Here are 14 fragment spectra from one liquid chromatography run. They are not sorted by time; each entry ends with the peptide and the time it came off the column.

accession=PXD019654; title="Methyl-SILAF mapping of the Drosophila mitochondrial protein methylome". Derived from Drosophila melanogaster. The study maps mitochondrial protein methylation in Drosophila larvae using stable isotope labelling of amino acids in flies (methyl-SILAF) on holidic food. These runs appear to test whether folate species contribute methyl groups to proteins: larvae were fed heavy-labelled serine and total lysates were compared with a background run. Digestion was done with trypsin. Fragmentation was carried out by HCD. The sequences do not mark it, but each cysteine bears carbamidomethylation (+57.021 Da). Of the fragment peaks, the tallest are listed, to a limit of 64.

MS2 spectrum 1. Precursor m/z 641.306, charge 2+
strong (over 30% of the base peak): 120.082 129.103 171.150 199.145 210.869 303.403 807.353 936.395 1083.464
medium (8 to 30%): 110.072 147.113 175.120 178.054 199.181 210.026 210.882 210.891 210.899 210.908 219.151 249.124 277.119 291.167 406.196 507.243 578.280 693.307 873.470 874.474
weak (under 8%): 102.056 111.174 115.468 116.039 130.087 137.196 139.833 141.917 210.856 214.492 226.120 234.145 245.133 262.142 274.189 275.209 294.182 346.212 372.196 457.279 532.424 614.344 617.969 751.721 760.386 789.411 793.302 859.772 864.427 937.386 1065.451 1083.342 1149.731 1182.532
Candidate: VVFENDATDGSK
Reliability: very high, 99%
Interpreted peaks: a2 = 171.150, y10 = 1083.464, b2 = 199.145, immonium F = 120.082, y8 = 807.353, y1-18 = 129.103, y9 = 936.395, int FE-28 = 249.124, int FE = 277.119, y6 = 578.280, y5 = 507.243, y3 = 291.167, y1 = 147.113, y7 = 693.307, y4 = 406.196, y1-17 = 130.087, y11 = 1182.532, y10-18 = 1065.451, immonium E = 102.056, y2 = 234.145, b3 = 346.212
tR = 62.8 min

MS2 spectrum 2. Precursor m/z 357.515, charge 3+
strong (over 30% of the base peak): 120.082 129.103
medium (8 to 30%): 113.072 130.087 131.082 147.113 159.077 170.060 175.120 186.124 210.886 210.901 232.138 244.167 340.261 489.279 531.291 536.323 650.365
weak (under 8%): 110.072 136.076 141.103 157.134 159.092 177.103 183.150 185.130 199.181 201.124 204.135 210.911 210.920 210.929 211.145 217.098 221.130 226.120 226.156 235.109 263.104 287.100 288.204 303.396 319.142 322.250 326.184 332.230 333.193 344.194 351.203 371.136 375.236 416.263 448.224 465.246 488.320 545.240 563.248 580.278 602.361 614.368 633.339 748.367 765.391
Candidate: GKGTFDNGFK
Reliability: very high, 99%
Interpreted peaks: immonium F = 120.082, y1-18 = 129.103, y1 = 147.113, y1-17 = 130.087, b3-18(2+) = 113.072, b2 = 186.124, y5-17 = 563.248, y3 = 351.203, y4 = 465.246, y4-17 = 448.224, y3-18 = 333.193, b4 = 344.194, b4-18 = 326.184, int DNG = 287.100, b3-17 = 226.120, y5 = 580.278, int NGF = 319.142
tR = 59.1 min

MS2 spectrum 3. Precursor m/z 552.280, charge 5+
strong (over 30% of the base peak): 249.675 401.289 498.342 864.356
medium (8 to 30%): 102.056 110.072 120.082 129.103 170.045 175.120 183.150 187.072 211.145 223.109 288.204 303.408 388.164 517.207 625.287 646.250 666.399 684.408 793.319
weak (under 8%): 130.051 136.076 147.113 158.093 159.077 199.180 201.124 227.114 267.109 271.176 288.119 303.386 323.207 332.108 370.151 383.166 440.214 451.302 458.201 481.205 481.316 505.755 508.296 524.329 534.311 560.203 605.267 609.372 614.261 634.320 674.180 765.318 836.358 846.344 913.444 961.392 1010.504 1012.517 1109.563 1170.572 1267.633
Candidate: SYHEEFAPPKKPMTDDVTGEPLIR
Reliability: very high, 99%
Interpreted peaks: y4 = 498.342, y4(2+) = 249.675, b7 = 864.356, y3 = 401.289, immonium E = 102.056, y2 = 288.204, y1 = 175.120, b6 = 793.319, int GE = 187.072, b5 = 646.250, immonium F = 120.082, int PL-28 = 183.150, y6 = 684.408, int PL = 211.145, a2 = 223.109, b3 = 388.164, b16(3+) = 625.287, immonium H = 110.072, y6-18 = 666.399, b4 = 517.207, int TG = 159.077, y4-17 = 481.316, b7-18 = 846.344, immonium Y = 136.076, int PMTDD = 560.203, b3-18 = 370.151, int HE = 267.109, y5-18 = 609.372, y2-17 = 271.176, int TGE = 288.119, int PPK = 323.207, a7 = 836.358, b8(2+) = 481.205, int PPKK = 451.302, int VT = 201.124, y1-17 = 158.093, int TDD = 332.108
tR = 92.7 min

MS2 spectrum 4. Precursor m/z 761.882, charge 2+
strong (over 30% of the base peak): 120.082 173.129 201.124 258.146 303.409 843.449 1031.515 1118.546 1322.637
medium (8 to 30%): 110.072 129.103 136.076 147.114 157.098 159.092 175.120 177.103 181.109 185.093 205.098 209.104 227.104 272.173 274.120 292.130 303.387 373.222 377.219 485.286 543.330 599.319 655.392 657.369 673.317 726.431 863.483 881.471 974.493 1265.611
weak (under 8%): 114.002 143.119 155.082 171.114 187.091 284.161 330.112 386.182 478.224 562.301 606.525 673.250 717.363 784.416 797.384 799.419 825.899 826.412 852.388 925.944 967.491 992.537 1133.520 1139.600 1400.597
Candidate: SLGFSGMWNGLTPR
Reliability: very high, 99%
Interpreted peaks: y10 = 1118.546, a2 = 173.129, y9 = 1031.515, y7 = 843.449, immonium F = 120.082, b3 = 258.146, y12 = 1322.637, b2 = 201.124, y6 = 657.369, y2 = 272.173, immonium W = 159.092, y5 = 543.330, y1 = 175.120, int GF-28 = 177.103, y3 = 373.222, y8 = 974.493, int GFS = 292.130, int GFS-18 = 274.120, y11 = 1265.611, int GF = 205.098, int LG-28 = 143.119, int LG = 171.114, b11-17 = 1133.520
tR = 129.8 min

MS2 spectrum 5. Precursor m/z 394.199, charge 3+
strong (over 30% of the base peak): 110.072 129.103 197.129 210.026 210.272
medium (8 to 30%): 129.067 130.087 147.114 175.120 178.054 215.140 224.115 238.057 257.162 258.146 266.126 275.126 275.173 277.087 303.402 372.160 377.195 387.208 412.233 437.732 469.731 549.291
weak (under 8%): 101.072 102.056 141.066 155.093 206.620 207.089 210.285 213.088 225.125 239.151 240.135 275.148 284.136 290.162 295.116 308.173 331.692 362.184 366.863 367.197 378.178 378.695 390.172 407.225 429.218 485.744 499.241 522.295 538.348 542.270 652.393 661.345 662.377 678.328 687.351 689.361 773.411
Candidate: EIM[Oxidation]ELHHQK
Reliability: very high, 99%
Interpreted peaks: immonium H = 110.072, y1-18 = 129.103, a2 = 215.140, y3 = 412.233, y1 = 147.114, y6-18(2+) = 387.208, y7(2+) = 469.731, y4 = 549.291, y1-17 = 130.087, y2-17 = 258.146, y2 = 275.173, y7-64(2+) = 437.732, b3-18 = 372.160, y2-18 = 257.162, y4(2+) = 275.148, b2-18 = 225.125, y5 = 662.377, a1 = 102.056, y3(2+) = 206.620, immonium Q = 101.072, y5(2+) = 331.692, b3 = 390.172, y6-18 = 773.411
tR = 38.9 min

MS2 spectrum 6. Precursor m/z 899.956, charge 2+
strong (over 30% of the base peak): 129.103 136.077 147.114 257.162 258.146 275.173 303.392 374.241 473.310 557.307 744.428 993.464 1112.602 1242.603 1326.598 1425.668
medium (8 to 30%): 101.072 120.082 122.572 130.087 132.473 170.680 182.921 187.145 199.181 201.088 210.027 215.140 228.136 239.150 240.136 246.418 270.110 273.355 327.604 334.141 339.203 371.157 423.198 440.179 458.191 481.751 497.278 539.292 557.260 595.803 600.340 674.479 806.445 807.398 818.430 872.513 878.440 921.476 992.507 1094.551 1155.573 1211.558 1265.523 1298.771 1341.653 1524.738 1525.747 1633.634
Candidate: KGNGTVSYADFADVVQK
Reliability: very high, 99%
Interpreted peaks: y2-17 = 258.146, b13 = 1326.598, y1-18 = 129.103, y2 = 275.173, y1 = 147.114, y3 = 374.241, immonium Y = 136.077, y11 = 1242.603, b10 = 993.464, y2-18 = 257.162, y4 = 473.310, b14 = 1425.668, b6 = 557.307, int VQ = 228.136, b15 iso1 = 1525.747, y7 = 806.445, b15 = 1524.738, y8 = 921.476, b8 = 807.398, y9 = 992.507, int ADF = 334.141, b9 = 878.440, immonium F = 120.082, y10 = 1155.573, b6-18 = 539.292, immonium Q = 101.072, y1-17 = 130.087
tR = 100.1 min

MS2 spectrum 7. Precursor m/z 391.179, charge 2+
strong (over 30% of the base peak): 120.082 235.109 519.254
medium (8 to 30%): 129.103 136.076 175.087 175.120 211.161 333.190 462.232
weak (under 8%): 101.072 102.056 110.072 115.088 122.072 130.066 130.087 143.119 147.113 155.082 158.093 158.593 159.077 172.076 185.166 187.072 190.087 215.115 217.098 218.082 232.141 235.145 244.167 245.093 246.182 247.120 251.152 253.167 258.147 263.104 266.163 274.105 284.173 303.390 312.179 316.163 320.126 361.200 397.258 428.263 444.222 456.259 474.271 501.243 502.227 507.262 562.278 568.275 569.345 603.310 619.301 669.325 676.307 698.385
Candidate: DFGETGR
Reliability: very high, 99%
Interpreted peaks: y5 = 519.254, a2 = 235.109, immonium F = 120.082, y3 = 333.190, y1 = 175.120, y4 = 462.232, b2 = 263.104, y2 = 232.141, y3-17 = 316.163, immonium E = 102.056, y5-18 = 501.243, y1-17 = 158.093, b2-18 = 245.093, int GE = 187.072, y2-17 = 215.115, b3 = 320.126, y5-17 = 502.227, int TG = 159.077, y4-18 = 444.222
tR = 47.0 min

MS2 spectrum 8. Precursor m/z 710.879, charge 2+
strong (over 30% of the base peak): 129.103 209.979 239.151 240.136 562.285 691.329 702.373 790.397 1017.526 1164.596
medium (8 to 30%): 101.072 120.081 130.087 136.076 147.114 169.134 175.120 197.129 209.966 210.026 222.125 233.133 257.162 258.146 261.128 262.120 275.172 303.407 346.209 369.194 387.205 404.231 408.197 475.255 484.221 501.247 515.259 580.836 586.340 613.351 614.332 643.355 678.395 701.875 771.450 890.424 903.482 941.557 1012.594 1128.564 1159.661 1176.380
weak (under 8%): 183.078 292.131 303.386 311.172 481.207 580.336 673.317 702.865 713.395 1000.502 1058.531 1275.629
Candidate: QKFNIVESEAQK
Reliability: very high, 99%
Interpreted peaks: y7 = 790.397, b2-18 = 239.151, y1-18 = 129.103, y10 = 1164.596, b2-17 = 240.136, y6 = 691.329, y9 = 1017.526, y5 = 562.285, y1 = 147.114, y8 = 903.482, y3 = 346.209, parent-18(2+) = 701.875, y2-17 = 258.146, immonium F = 120.081, b5-17 = 614.332, b3 = 404.231, b4-17 = 501.247, y1-17 = 130.087, b3-17 = 387.205, y4 = 475.255, y2 = 275.172, b5-18 = 613.351, a1 = 101.072, b2 = 257.162, b10-18 = 1128.564, int FN = 262.120, y6-18 = 673.317, b6-17 = 713.395, y9-17 = 1000.502
tR = 69.0 min

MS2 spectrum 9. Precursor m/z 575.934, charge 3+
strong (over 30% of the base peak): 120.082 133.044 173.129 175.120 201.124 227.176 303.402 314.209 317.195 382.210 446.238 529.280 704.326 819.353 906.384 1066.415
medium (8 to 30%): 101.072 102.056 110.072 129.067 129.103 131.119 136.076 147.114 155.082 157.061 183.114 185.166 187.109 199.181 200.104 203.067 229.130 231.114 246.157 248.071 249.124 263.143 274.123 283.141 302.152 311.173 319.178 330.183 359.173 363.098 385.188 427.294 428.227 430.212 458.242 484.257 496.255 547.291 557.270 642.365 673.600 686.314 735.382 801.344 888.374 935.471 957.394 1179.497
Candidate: AGAFTVLCSDEEEAAR
Reliability: very high, 99%
Interpreted peaks: int TVL = 314.209, y8 = 906.384, int TV = 201.124, y6 = 704.326, y4 = 446.238, immonium F = 120.082, y3 = 317.195, immonium C(cam) = 133.044, y9 = 1066.415, y1 = 175.120, y7 = 819.353, b6-18 = 529.280, int TV-28 = 173.129, b3 = 200.104, y6-18 = 686.314, b2 = 129.067, y2 = 246.157, int LC = 274.123, y8-18 = 888.374, immonium E = 102.056, b5-18 = 430.212, b7-18 = 642.365, int CSD = 363.098, int FT-18 = 231.114, b6 = 547.291, a2 = 101.072, y4-18 = 428.227, int SD = 203.067, int TV-18 = 183.114, int CS = 248.071, y7-18 = 801.344, y5-18 = 557.270, y10 = 1179.497, int FT = 249.124, y2-17 = 229.130
tR = 100.6 min

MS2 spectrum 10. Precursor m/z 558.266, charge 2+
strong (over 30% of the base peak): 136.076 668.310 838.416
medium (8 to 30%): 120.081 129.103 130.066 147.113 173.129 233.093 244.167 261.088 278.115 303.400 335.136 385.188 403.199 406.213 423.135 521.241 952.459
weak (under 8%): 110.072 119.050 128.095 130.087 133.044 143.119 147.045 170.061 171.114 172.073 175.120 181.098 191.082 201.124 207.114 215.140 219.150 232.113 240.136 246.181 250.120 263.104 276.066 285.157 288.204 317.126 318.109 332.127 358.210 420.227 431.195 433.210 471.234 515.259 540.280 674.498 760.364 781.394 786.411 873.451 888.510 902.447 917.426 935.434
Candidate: YNGIFDCVK
Reliability: very high, 99%
Interpreted peaks: immonium Y = 136.076, y5 = 668.310, y7 = 838.416, y1-18 = 129.103, y3 = 406.213, b3 = 335.136, b2 = 278.115, immonium F = 120.081, y4 = 521.241, int FDC = 423.135, y8 = 952.459, b2-17 = 261.088, y1 = 147.113, y6 = 781.394, a2 = 250.120, int GI-28 = 143.119, y8-17 = 935.434, b4-17 = 431.195, y1-17 = 130.087, y2 = 246.181, int GI = 171.114, int NGI = 285.157, int DC = 276.066, b3-18 = 317.126, immonium C(cam) = 133.044, int NG = 172.073, int FD = 263.104, b3-17 = 318.109, int GIFD = 433.210
tR = 93.8 min

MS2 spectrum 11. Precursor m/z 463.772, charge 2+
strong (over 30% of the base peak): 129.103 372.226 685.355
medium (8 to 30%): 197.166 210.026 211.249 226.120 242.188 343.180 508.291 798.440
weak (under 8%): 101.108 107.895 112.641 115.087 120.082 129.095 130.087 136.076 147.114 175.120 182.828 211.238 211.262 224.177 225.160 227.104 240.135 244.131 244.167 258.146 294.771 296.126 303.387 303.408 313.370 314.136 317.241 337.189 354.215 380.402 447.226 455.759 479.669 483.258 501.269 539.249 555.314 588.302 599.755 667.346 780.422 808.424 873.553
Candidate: KLPSEPQK
Reliability: very high, 99%
Interpreted peaks: y1-18 = 129.103, y6 = 685.355, y3 = 372.226, y7 = 798.440, b2 = 242.188, int PQ = 226.120, y6(2+) = 343.180, y1 = 147.114, b2-18 = 224.177, y5 = 588.302, y4-18 = 483.258, y6-18 = 667.346, int PSEPQ = 539.249, y1-17 = 130.087, int PSE = 314.136, a1 = 101.108, y3-18 = 354.215, b2-17 = 225.160, int PSE-18 = 296.126, b5 = 555.314, y4 = 501.269, b7 = 780.422, y2-17 = 258.146, int EP = 227.104
tR = 43.2 min

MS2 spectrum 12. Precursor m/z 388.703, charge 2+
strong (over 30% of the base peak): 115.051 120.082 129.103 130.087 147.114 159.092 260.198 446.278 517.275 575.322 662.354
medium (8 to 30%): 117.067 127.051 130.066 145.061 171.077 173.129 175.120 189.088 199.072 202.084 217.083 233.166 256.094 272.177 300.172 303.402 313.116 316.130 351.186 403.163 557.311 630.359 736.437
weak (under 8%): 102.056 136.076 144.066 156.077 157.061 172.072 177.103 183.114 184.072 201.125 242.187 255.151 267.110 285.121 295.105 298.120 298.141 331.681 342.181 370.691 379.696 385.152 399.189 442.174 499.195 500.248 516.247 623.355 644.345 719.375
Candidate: GGSEWLK
Reliability: very high, 99%
Interpreted peaks: y1 = 147.114, y3 = 446.278, y5 = 662.354, y1-17 = 130.087, y2 = 260.198, y4 = 575.322, b2 = 115.051, y1-18 = 129.103, immonium W = 159.092, int SEW = 403.163, y6-18(2+) = 351.186, y4-18 = 557.311, int SE-28 = 189.088, int SE = 217.083, int WL-28 = 272.177, int SE-18 = 199.072, b4-18 = 313.116, int GS = 145.061, int EW = 316.130, int GS-28 = 117.067, int WL = 300.172, int GS-18 = 127.051, b3 = 202.084, b5-18 = 499.195, immonium E = 102.056, int EW-18 = 298.120, b3-18 = 184.072, y5-18 = 644.345, int SEW-18 = 385.152, y5(2+) = 331.681, parent-18(2+) = 379.696, y2-18 = 242.187, int SEWL = 516.247, y6 = 719.375
tR = 70.5 min

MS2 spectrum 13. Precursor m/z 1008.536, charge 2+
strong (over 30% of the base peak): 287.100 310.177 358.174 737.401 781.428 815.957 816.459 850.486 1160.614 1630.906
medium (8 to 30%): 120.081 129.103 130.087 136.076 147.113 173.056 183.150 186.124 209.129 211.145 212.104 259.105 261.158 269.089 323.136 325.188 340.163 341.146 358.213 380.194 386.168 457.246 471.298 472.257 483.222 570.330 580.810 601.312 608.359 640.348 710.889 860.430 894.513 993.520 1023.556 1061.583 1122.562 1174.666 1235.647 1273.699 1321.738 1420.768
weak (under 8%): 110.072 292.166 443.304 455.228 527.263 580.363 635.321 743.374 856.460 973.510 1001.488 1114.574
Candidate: GDNVPIFLHEIPNLFYK
Reliability: very high, 99%
Interpreted peaks: y6 = 781.428, b3 = 287.100, y13(2+) iso1 = 816.459, a4 = 358.174, y13(2+) = 815.957, y9 = 1160.614, y2 = 310.177, y13 = 1630.906, int PIFLHE = 737.401, int PIF = 358.213, y8 = 1023.556, b4 = 386.168, b11 = 1235.647, y3 = 457.246, y7 = 894.513, y1 = 147.113, y10 = 1273.699, int PI = 211.145, y1-18 = 129.103, b10 = 1122.562, immonium F = 120.081, int IPN = 325.188, int PI-28 = 183.150, y11 = 1420.768, immonium Y = 136.076, b2 = 173.056, int PN = 212.104, a3 = 259.105, int PIFLH = 608.359, y1-17 = 130.087, int PNLF = 472.257, int LHE = 380.194, y11(2+) = 710.889, b5 = 483.222, int PIFL = 471.298, b3-18 = 269.089, b9 = 993.520, y4 = 570.330, y9(2+) = 580.810, b7 = 743.374, b8 = 856.460, int FLHE = 527.263, y2-18 = 292.166, immonium H = 110.072, int PNLFY = 635.321, a5 = 455.228
Probable co-eluting peptide: GVFHGLENFINEANYMSQIGTTPGWGGK (3+, m/z 1008.82): y3 = 261.158, y6 = 601.312, y9 = 860.430, y10 = 973.510, b9 = 1001.488, b10 = 1114.574
tR = 139.6 min

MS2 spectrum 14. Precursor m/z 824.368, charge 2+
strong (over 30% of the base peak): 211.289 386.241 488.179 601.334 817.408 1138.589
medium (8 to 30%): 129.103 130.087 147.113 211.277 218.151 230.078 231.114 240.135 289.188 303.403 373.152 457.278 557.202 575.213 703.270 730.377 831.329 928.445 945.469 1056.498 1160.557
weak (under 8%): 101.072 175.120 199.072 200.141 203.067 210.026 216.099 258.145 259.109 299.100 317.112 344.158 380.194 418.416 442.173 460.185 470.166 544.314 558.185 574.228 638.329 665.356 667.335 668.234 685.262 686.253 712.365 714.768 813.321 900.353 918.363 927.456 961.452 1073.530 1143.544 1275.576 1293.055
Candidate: [Gln->pyro-Glu]-QFNDSQQSEGSAPAAK
Reliability: very high, 99%
Interpreted peaks: y4 = 386.241, y9 = 817.408, y7 = 601.334, b4 = 488.179, b5 = 575.213, b3 = 373.152, y5 = 457.278, y10 = 945.469, y10-17 = 928.445, y2 = 218.151, y8 = 730.377, a2 = 231.114, y1 = 147.113, y1-18 = 129.103, int ND = 230.078, b5-18 = 557.202, y11-17 = 1056.498, b6 = 703.270, y3 = 289.188, int APA = 240.135, y12 = 1160.557, y1-17 = 130.087, b7 = 831.329, y10-18 = 927.456, b6-18 = 685.262, b7-18 = 813.321, int NDS-18 = 299.100, b8 = 918.363, y6 = 544.314, y11 = 1073.530, a4 = 460.185, int SQ = 216.099, y8-18 = 712.365, int NDS = 317.112, b5-17 = 558.185, b2 = 259.109, immonium Q = 101.072, y2-18 = 200.141, b8-18 = 900.353, int DS = 203.067, b4-18 = 470.166, y13 = 1275.576, int SQQ = 344.158
tR = 64.1 min